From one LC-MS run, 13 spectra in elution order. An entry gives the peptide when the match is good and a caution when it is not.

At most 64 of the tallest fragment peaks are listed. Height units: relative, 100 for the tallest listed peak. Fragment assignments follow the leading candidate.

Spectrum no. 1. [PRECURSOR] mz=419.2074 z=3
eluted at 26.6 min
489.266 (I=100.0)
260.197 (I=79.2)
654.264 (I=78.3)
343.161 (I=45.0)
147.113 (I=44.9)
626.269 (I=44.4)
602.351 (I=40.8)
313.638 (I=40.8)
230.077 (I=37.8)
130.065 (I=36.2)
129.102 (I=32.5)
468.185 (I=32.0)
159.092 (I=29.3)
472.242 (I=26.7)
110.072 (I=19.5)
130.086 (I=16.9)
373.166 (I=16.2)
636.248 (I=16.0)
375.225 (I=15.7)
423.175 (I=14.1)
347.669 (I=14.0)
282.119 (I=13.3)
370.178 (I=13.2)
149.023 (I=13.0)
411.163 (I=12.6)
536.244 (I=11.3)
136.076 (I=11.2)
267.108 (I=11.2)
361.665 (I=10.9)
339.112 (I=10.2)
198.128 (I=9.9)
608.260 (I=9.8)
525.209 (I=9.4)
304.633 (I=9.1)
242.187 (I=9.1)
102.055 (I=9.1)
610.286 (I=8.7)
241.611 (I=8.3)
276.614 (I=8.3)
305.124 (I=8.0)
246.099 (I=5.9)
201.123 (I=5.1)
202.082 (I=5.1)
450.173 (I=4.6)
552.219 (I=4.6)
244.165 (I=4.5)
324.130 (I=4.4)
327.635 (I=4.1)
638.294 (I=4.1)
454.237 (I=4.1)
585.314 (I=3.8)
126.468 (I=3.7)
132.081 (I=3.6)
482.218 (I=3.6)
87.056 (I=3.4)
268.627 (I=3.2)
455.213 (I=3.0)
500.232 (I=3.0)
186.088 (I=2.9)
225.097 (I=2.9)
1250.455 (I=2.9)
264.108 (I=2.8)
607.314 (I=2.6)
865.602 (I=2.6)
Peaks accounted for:
87.06	Imm-N
102.06	Imm-E
110.07	Imm-H
129.10	y1-H2O
130.09	y1-NH3
147.11	y1
159.09	Imm-W
202.08	int(ND-CO)
225.10	int(SH)
230.08	int(ND)
242.19	y2-H2O
260.20	y2
264.11	b3-H2O
267.11	int(HE)
282.12	b3
324.13	int(HEG)
327.64	b6++
343.16	int(IND)
375.23	y3
411.16	b4
450.17	b5-H2O
468.19	b5
472.24	y4-NH3
489.27	y4
602.35	y5
626.27	a6
636.25	b6-H2O
654.26	b6
Assignment: GSHEGWINDIK (0.99)
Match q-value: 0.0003
Residues the ladder does not order: G1-H3

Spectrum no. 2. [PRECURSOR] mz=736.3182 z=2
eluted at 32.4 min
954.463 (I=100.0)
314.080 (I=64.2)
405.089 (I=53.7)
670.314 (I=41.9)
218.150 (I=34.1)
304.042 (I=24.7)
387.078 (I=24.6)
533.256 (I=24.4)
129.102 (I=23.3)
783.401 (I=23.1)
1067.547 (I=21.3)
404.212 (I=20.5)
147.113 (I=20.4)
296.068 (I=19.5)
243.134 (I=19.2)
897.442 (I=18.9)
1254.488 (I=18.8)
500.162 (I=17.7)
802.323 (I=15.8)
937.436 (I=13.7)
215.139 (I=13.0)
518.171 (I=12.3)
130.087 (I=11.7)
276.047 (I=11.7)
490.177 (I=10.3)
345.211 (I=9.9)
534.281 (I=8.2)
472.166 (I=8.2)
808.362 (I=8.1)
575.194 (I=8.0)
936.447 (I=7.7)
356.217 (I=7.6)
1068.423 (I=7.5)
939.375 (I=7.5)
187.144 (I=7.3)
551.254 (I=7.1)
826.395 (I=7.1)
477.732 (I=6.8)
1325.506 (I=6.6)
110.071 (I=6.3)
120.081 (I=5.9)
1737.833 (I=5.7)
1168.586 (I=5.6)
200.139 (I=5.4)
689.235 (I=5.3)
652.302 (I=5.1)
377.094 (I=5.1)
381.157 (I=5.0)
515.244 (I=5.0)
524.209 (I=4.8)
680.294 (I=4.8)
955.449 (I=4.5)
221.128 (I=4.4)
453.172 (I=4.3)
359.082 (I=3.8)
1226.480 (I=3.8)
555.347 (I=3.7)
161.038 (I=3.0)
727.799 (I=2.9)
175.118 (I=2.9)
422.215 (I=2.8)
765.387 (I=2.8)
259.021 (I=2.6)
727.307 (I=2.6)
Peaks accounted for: no ion series assigned
Assignment: unassigned

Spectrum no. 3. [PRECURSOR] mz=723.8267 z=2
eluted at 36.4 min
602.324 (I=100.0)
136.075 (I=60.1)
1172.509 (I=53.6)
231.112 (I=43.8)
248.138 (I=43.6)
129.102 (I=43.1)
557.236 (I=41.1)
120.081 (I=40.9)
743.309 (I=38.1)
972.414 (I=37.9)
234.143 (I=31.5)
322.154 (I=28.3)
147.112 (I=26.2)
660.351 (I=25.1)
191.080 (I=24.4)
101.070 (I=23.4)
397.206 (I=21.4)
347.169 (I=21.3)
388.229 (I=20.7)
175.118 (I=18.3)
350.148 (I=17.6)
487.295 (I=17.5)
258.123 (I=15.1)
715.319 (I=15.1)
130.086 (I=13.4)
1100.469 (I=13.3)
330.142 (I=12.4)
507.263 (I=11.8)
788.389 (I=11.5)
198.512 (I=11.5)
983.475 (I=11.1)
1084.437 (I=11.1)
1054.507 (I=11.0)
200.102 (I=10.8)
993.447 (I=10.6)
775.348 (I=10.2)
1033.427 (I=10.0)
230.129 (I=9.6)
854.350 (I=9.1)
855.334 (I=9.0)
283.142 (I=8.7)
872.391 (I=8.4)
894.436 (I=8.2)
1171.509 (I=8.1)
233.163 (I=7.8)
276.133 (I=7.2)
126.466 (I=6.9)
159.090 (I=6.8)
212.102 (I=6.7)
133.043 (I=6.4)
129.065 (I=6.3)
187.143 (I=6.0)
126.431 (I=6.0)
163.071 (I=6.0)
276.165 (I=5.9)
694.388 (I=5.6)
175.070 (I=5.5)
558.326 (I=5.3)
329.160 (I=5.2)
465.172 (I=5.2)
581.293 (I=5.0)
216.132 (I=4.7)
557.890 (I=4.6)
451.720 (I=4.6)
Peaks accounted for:
101.07	a1
120.08	Imm-F
129.10	y1-H2O
130.09	y1-NH3
133.04	Imm-C(cam)
136.08	Imm-Y
147.11	y1
159.09	Imm-W
200.10	int(AQ)
216.13	y2-H2O
234.14	y2
248.14	a2
258.12	b2-H2O
276.13	b2
329.16	b3-H2O
330.14	b3-NH3
347.17	b3
397.21	y3
557.24	y4
743.31	y5
854.35	y6-NH3
872.39	b7-H2O
972.41	y7
1100.47	y8
1171.51	y9
Assignment: QFAQTQWC[+57.0215]YSK (0.99)
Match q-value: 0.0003
Residues the ladder does not order: Q1-F2, T5-Q6

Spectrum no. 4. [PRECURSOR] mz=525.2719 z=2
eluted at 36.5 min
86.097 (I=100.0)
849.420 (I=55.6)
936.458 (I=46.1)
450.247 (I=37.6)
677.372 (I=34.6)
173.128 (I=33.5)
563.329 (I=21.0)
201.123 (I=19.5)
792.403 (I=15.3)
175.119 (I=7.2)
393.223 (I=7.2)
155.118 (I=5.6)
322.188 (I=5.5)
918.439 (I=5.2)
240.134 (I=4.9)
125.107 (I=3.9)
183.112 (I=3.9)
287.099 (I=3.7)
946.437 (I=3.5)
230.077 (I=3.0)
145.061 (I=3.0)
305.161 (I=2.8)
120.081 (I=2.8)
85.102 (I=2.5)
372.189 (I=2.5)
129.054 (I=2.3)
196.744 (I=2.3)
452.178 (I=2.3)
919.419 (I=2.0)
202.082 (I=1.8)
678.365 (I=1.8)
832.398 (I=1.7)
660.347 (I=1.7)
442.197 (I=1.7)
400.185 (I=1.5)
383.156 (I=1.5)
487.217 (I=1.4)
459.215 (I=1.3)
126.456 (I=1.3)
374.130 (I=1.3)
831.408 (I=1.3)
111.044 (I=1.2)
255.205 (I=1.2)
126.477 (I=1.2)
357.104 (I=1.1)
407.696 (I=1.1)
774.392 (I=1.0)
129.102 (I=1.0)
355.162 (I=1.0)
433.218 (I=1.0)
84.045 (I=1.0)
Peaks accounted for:
86.10	Imm-L/I
120.08	Imm-F
145.06	int(SG)
173.13	a2
175.12	y1
183.11	b2-H2O
201.12	b2
202.08	int(N[+0.9840]N-CO)
230.08	int(N[+0.9840]N)
240.13	b3-H2O
287.10	int(GN[+0.9840]N)
305.16	y2-NH3
322.19	y2
355.16	b4-H2O
374.13	int(SGN[+0.9840]N)
393.22	y3
400.19	int(GN[+0.9840]NL)
433.22	y4-NH3
450.25	y4
487.22	b5
563.33	y5
660.35	y6-NH3
677.37	y6
792.40	y7
832.40	y8-NH3
849.42	y8
918.44	y9-H2O
919.42	y9-NH3
936.46	y9
Assignment: LSGN[+0.9840]NLGAFR (0.75); alternatively LSGNN[+0.9840]LGAFR (0.25)
Localization is not certain.

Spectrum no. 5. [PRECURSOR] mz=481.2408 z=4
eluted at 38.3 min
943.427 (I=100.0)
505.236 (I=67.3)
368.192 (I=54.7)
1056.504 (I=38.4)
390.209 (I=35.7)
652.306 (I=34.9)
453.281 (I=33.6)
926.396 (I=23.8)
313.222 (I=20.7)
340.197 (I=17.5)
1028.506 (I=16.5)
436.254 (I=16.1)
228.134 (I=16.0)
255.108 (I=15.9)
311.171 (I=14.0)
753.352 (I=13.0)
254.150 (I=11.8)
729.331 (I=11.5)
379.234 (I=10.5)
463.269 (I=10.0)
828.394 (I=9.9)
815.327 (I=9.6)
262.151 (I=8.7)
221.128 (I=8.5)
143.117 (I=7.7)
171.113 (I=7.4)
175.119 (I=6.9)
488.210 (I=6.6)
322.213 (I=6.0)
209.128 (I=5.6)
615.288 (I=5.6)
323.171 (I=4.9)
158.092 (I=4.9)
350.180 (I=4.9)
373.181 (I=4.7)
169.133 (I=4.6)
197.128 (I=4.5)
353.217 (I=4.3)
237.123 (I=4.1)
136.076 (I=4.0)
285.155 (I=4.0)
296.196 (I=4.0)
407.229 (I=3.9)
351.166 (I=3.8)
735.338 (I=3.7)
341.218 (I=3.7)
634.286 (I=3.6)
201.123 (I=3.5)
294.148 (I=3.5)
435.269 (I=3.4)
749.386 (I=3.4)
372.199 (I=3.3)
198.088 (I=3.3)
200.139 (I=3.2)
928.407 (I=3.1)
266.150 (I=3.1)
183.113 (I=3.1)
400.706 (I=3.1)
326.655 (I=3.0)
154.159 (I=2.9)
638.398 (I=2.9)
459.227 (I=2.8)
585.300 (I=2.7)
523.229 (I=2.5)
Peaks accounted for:
136.08	Imm-Y
158.09	y1-NH3
175.12	y1
262.15	y2
326.66	y5++
372.20	y3-H2O
373.18	y3-NH3
390.21	y3
488.21	y4-NH3
505.24	y4
585.30	b10++
615.29	b5
652.31	y5
729.33	b6
735.34	y6-H2O
753.35	y6
828.39	b7
926.40	b8-NH3
943.43	b8
1056.50	b9
Assignment: KYEGHNVDILTFN[+0.9840]QSR (0.99)
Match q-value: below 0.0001
Residues the ladder does not order: K1-H5

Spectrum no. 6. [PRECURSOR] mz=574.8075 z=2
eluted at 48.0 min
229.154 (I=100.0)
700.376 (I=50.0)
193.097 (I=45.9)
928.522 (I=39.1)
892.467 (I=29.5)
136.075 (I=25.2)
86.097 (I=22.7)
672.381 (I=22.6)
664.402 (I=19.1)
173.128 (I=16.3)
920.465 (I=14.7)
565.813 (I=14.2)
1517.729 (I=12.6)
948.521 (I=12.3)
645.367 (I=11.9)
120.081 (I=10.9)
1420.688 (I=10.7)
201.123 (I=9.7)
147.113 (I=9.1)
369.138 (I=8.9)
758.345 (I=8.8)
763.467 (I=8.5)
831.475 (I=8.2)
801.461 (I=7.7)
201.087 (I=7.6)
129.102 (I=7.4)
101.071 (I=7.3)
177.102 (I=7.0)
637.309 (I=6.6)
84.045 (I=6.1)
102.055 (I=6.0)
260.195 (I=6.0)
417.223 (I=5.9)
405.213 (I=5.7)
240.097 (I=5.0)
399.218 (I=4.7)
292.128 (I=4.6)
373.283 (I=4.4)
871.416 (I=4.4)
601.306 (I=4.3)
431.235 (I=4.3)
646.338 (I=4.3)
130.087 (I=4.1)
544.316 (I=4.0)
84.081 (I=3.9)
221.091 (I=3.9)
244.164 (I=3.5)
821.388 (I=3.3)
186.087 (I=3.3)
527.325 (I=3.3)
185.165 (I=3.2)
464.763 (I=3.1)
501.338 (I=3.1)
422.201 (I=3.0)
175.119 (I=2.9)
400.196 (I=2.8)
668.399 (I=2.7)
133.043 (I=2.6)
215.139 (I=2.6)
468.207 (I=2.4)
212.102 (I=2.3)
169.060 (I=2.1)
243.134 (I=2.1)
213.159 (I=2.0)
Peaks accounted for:
86.10	Imm-L/I
136.08	Imm-Y
193.10	a2
221.09	b2
229.15	y2
417.22	int(PYR)
464.76	y8++
601.31	int(PYRPS)
637.31	b5
668.40	y6
700.38	int(PYRPSV)
821.39	b7
831.48	y7
892.47	a8
920.47	b8
928.52	y8
Assignment: GYPYRPSVPL (0.99)
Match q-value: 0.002
Residues the ladder does not order: G1-Y2, P6-S7, P9-L10

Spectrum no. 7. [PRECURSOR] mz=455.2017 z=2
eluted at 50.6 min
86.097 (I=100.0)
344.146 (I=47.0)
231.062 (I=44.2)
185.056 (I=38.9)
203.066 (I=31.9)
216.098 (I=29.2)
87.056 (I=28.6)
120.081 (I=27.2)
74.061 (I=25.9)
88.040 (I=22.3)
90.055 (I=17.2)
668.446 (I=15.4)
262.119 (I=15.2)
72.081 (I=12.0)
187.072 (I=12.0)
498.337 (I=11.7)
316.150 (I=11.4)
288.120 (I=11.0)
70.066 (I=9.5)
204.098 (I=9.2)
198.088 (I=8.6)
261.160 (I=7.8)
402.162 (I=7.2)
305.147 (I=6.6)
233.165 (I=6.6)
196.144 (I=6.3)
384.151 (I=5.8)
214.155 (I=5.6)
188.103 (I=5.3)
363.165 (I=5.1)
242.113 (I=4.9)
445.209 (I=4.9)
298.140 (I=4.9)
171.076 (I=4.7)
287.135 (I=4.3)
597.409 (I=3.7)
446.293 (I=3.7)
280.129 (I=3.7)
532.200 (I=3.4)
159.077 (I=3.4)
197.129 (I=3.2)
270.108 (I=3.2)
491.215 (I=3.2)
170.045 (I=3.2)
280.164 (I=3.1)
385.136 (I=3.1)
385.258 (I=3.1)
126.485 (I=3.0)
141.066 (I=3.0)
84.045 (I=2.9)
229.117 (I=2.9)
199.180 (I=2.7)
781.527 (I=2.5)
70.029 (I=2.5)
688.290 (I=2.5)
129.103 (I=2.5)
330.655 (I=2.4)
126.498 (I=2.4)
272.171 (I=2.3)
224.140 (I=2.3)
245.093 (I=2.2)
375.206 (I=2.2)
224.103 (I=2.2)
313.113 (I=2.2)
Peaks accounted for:
74.06	Imm-T
86.10	Imm-L/I
87.06	Imm-N
88.04	a1
90.06	y1
120.08	Imm-F
187.07	y2-NH3
188.10	int(NT-CO)
198.09	int(NT-H2O)
203.07	a2
204.10	y2
216.10	int(NT)
229.12	int(DL)
231.06	b2
233.17	int(LF-CO)
261.16	int(LF)
262.12	int(FN)
287.14	y3-H2O
288.12	y3-NH3
305.15	y3
316.15	a3
344.15	b3
363.17	int(FNT)
375.21	int(LFN)
402.16	y4-NH3
491.22	b4
688.29	b6-H2O
Assignment: DDLFNTNA (0.99)
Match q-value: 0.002
Residues the ladder does not order: none

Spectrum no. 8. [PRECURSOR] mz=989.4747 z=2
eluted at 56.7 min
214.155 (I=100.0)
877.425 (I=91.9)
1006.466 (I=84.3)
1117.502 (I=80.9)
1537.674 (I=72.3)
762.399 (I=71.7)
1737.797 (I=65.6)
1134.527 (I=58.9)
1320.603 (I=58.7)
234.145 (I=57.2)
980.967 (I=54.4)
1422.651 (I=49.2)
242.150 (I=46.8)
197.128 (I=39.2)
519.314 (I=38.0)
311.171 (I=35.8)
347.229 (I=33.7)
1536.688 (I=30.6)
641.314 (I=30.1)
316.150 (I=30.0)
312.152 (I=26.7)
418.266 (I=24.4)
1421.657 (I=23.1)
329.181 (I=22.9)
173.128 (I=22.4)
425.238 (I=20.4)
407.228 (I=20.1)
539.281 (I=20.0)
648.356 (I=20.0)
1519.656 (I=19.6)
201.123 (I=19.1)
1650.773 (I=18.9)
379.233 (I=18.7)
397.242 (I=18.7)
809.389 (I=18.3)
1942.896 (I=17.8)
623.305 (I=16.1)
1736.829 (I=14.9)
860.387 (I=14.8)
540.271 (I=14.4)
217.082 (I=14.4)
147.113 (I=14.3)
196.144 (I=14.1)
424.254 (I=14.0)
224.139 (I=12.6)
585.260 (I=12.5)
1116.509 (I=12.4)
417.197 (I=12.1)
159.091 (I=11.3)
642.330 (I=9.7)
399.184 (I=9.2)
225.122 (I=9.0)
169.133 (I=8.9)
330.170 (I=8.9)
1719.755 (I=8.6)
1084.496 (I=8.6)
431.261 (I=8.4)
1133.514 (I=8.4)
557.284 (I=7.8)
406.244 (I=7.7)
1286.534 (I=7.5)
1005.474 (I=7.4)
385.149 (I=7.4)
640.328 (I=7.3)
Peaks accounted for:
147.11	y1
159.09	Imm-W
173.13	int(IS-CO)
201.12	int(IS)
214.16	a2
217.08	int(DT)
224.14	b2-H2O
225.12	b2-NH3
234.15	y2
242.15	b2
311.17	b3-H2O
312.15	b3-NH3
316.15	int(SID)
329.18	b3
347.23	y3
417.20	int(SIDT)
418.27	y4
424.25	b4-H2O
425.24	b4-NH3
519.31	y5
539.28	b5-H2O
540.27	b5-NH3
640.33	b6-H2O
641.31	b6-NH3
648.36	y6
762.40	y7
877.43	y8
980.97	prec-NH3++
1006.47	y9
1084.50	b9-NH3
1116.51	y10-H2O
1117.50	y10-NH3
1134.53	y10
1320.60	y11
1421.66	y12
1519.66	y13-NH3
1536.69	y13
1719.76	y15-NH3
Assignment: QISIDTWQEN[+0.9840]NETALSK (0.95)
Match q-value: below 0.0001
Residues the ladder does not order: Q1-I2

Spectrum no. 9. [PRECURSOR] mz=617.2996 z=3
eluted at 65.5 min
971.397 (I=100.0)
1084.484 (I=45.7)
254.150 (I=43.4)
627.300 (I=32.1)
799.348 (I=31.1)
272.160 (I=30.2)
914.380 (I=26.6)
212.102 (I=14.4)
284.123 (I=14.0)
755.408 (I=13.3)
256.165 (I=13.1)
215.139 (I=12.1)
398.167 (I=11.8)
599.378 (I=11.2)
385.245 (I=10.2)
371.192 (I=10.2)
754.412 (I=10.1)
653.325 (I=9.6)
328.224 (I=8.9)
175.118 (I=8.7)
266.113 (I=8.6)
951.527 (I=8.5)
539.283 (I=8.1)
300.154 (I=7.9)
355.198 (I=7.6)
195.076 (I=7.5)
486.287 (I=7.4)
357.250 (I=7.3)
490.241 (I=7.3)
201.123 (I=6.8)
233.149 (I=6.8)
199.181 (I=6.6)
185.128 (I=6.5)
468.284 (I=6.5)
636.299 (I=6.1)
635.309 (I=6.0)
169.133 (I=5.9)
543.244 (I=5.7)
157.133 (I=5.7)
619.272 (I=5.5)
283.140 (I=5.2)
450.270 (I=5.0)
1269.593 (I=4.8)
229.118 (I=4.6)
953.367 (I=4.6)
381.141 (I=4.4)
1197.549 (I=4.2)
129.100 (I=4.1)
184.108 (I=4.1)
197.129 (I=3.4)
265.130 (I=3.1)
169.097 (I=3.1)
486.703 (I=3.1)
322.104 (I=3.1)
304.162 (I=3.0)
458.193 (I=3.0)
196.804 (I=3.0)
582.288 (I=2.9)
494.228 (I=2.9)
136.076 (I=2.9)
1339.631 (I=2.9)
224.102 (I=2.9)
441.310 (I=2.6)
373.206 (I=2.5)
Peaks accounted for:
157.13	int(IA-CO)
169.10	int(PA)
175.12	y1
184.11	a2
185.13	int(IA)
195.08	b2-NH3
201.12	int(DI-CO)
212.10	b2
229.12	int(DI)
256.17	int(IAA)
265.13	b3-H2O
266.11	b3-NH3
283.14	b3
284.12	int(PAD)
300.15	int(ADI)
304.16	y2
371.19	int(ADIA)
381.14	b4-NH3
398.17	b4
490.24	y3
494.23	b5-NH3
539.28	int(PADIAA)
582.29	b6
627.30	y4
635.31	b7-H2O
636.30	b7-NH3
653.33	b7
799.35	y6
914.38	y7
971.40	y8
1084.48	y9
1339.63	y12
Assignment: NPADIAAIIGN[+0.9840]GDHWER (0.99)
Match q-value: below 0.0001
Residues the ladder does not order: N1-P2, G12-D13

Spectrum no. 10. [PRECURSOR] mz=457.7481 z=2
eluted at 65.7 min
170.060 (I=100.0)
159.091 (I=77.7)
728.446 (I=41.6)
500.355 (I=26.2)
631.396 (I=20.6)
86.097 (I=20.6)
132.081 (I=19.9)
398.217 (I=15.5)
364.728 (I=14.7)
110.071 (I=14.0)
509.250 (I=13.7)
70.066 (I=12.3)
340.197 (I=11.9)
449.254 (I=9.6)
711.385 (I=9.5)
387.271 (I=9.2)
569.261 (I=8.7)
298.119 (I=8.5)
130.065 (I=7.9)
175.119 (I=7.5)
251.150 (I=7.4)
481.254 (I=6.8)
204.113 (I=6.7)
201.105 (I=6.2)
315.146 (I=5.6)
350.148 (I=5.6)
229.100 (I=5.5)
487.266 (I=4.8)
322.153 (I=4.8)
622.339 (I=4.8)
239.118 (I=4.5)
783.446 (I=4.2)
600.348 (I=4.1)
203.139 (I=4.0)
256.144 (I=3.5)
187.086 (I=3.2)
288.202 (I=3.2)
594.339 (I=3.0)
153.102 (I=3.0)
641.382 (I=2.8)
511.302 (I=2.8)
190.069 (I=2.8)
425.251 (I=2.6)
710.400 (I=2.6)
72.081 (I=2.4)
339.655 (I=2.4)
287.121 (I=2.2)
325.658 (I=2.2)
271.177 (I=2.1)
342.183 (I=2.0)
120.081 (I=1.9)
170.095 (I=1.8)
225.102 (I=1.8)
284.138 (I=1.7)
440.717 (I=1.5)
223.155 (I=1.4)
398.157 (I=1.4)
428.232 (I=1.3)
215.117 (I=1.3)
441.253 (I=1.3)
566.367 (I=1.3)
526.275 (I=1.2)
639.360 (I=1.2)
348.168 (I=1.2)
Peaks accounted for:
86.10	Imm-L/I
110.07	Imm-H
120.08	Imm-F
159.09	Imm-W
203.14	y2
298.12	b2-NH3
315.15	b2
340.20	y3
348.17	b5-NH3++
398.22	int(IFH)
428.23	b3
487.27	y4
511.30	int(IFHL)
526.28	int(QIFH)
600.35	y5
711.39	y6-NH3
Assignment: WQIFHLA (0.45)

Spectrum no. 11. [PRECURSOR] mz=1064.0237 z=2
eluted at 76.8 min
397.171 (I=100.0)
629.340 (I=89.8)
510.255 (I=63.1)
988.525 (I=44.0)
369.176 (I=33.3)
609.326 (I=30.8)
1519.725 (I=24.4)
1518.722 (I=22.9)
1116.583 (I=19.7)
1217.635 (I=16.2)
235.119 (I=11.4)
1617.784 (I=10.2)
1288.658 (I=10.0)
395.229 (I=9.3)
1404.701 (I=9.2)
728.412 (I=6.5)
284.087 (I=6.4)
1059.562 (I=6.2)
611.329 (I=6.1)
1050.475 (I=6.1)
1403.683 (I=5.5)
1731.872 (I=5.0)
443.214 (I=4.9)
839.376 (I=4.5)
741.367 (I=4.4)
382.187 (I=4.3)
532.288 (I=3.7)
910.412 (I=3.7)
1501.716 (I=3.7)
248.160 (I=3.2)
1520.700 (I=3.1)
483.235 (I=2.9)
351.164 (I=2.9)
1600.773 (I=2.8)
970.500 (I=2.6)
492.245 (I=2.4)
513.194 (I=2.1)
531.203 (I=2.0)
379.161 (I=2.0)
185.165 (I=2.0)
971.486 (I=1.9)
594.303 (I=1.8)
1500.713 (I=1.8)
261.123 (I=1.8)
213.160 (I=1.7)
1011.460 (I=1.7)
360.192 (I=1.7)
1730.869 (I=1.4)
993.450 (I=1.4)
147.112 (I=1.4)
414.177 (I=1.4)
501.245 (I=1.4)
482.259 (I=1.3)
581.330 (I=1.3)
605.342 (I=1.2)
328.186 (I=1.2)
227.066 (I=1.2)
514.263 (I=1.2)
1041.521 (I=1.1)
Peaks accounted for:
147.11	y1
185.17	int(LV-CO)
213.16	int(LV)
227.07	b2
235.12	int(PH)
248.16	y2
261.12	int(PY)
284.09	b3
328.19	int(LVD)
360.19	int(PYV)
369.18	a4
379.16	b4-H2O
382.19	int(PHF)
395.23	y3
397.17	b4
443.21	int(LVDD)
482.26	a5
483.24	int(PHFT)
492.25	b5-H2O
510.26	b5
532.29	y4
581.33	a6
594.30	int(PYVPH)
609.33	b6
611.33	y5-H2O
629.34	y5
728.41	y6
741.37	int(PYVPHF)
839.38	b8
910.41	b9
971.49	y8-NH3
988.53	y8
993.45	b10-H2O
1011.46	b10
1050.48	b11-H2O
1059.56	y9
1116.58	y10
1217.64	y11
1288.66	y12
1403.68	y13
1500.71	y14-H2O
1518.72	y14
1519.73	y14 M+1
1600.77	y15-NH3
1617.78	y15
1730.87	y16
Assignment: EN[-17.0265]GILVDDATGAPYVPHFTK (0.70)

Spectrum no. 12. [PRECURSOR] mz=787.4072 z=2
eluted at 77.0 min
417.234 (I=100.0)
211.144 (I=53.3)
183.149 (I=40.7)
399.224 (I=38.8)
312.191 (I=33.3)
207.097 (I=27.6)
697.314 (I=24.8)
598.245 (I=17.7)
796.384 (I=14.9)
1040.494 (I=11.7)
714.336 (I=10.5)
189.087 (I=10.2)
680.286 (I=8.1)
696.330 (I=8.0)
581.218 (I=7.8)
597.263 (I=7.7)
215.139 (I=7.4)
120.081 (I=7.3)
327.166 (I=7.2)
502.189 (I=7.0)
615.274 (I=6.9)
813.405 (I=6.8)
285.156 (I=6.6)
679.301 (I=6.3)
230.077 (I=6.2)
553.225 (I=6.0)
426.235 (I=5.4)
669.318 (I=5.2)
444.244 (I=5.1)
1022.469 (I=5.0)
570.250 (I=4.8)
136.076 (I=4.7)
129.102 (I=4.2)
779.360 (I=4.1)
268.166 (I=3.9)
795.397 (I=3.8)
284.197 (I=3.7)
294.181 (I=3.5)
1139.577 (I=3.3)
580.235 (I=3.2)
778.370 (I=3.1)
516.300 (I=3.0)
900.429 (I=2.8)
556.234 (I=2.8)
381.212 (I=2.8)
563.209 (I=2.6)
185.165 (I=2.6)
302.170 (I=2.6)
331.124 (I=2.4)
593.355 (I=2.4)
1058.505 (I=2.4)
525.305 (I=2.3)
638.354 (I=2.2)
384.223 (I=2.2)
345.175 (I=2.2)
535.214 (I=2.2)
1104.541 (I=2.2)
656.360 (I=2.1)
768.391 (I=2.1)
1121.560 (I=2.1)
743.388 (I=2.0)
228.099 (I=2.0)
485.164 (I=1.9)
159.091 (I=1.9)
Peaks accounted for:
183.15	int(PL-CO)
189.09	y2-H2O
207.10	y2
211.14	int(PL)
215.14	int(LT)
230.08	b2
285.16	int(NGL)
294.18	int(PLT-H2O)
302.17	y3-H2O
312.19	int(PLT)
331.12	b3
345.18	int(VSGT)
384.22	int(NGLV)
399.22	y4-H2O
417.23	y4
485.16	b5-NH3
502.19	b5
516.30	y5
597.26	b6-H2O
598.25	b6-NH3
615.27	b6
656.36	y7-H2O
696.33	b7-H2O
697.31	b7-NH3
714.34	b7
743.39	y8-H2O
795.40	b8-H2O
796.38	b8-NH3
813.41	b8
900.43	b9
1040.49	b11-H2O
1058.51	b11
1139.58	b12-H2O
Assignment: DNTNGLVVSGTVPLTS (0.99)
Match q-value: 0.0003
Residues the ladder does not order: D1-N2, N4-G5, G10-T11, P13-L14, T15-S16

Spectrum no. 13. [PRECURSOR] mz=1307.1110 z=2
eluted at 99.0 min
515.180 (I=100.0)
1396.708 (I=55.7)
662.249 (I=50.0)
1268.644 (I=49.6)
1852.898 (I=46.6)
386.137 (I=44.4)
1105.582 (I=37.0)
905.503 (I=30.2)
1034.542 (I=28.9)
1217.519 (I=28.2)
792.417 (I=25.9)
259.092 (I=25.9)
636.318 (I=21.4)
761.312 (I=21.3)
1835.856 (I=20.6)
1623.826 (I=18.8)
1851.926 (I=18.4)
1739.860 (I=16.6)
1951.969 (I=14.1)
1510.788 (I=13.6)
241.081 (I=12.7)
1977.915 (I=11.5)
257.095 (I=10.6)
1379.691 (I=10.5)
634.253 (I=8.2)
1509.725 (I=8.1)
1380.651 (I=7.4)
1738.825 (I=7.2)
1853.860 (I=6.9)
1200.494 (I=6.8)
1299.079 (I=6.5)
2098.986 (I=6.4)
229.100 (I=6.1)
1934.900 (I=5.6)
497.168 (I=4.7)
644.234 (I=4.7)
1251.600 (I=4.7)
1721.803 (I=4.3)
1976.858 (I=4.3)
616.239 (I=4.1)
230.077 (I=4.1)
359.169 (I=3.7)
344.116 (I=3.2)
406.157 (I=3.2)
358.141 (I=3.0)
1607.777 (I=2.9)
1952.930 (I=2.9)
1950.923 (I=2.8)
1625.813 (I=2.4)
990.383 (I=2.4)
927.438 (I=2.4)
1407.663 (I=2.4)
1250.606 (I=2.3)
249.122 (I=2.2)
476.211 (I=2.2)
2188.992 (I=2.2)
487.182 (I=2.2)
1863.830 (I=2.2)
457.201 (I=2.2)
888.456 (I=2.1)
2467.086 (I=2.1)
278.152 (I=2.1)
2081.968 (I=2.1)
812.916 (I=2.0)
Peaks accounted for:
229.10	a2
230.08	int(ND)
241.08	int(EE-H2O)
257.10	b2
259.09	int(EE)
278.15	y2
358.14	a3
359.17	int(PNF)
386.14	b3
406.16	int(EEF)
457.20	int(NDNI)
476.21	int(FVND)
487.18	a4
497.17	b4-H2O
515.18	b4
634.25	a5
636.32	y5
644.23	b5-H2O
662.25	b5
761.31	b6
792.42	y6
905.50	y7
990.38	b8
1034.54	y8
1105.58	y9
1200.49	b10-NH3
1217.52	b10
1268.64	y10
1396.71	y11
1623.83	y13
1835.86	y15-NH3
1852.90	y15
1951.97	y16
1977.92	b16
2188.99	b18
2467.09	b20
Assignment: C[+39.9949]LEEFVNDNIQYAEIRPNFMK (0.75)

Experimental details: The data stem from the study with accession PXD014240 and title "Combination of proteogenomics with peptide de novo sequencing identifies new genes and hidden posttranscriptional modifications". Sampled organism(s): Sordaria macrospora. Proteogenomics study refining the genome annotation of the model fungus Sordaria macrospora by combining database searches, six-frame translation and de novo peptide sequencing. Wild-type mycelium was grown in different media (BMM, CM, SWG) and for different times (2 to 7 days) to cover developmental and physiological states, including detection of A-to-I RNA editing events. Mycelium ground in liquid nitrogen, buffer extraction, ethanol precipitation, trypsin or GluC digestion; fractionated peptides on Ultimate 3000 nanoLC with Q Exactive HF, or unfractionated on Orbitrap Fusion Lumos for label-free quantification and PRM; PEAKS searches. Sample details: strain: R19027 (wild type); genotype: wild type; genome: PRJNA391581; material: mycelium; time: 7 days; medium: BMM liquid medium; method: trypsin digestion, pH 8. Protease: trypsin.